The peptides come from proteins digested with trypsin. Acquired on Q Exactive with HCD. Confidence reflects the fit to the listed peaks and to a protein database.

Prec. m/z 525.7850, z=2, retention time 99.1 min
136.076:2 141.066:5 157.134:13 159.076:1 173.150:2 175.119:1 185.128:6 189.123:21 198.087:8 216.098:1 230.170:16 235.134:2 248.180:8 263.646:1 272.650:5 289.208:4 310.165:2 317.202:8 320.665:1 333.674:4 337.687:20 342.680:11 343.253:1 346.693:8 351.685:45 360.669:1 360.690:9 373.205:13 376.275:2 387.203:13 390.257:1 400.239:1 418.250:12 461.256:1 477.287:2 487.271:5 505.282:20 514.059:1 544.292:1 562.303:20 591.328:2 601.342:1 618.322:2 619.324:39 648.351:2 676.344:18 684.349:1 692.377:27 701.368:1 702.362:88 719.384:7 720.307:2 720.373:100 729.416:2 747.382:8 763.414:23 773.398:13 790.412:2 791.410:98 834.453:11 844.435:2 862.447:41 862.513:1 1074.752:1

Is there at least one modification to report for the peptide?
Yes, list a TMT 6/10/11-plex tag on the N-terminus.

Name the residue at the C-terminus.
Glycine, symbol G.

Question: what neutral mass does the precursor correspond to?
The value is 1049.555 Da, the product of (m/z − 1.00728) and 2.

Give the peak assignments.
y2 = 189.12, b1 = 317.20, b2 = 418.25, b3 = 505.28, b4 = 562.30, b5 = 619.32, b6 = 720.37, b7 = 791.41, b8 = 862.45, b2-H2O = 400.24, b3-H2O = 487.27, b4-H2O = 544.29, b6-H2O = 702.36, b7-H2O = 773.40, b8-H2O = 844.44, a1 = 289.21, a2 = 390.26, a3 = 477.29, a5 = 591.33, a6 = 692.38, a7 = 763.41, a8 = 834.45, int GT-H2O = 141.07, int AL-CO = 157.13, int GT = 159.08, int AL = 185.13, int GGT-H2O = 198.09, int GGT = 216.10, whole tag = 230.17

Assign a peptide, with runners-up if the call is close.
- [TMT6plex]-STSGGTAALG (prob. 99%)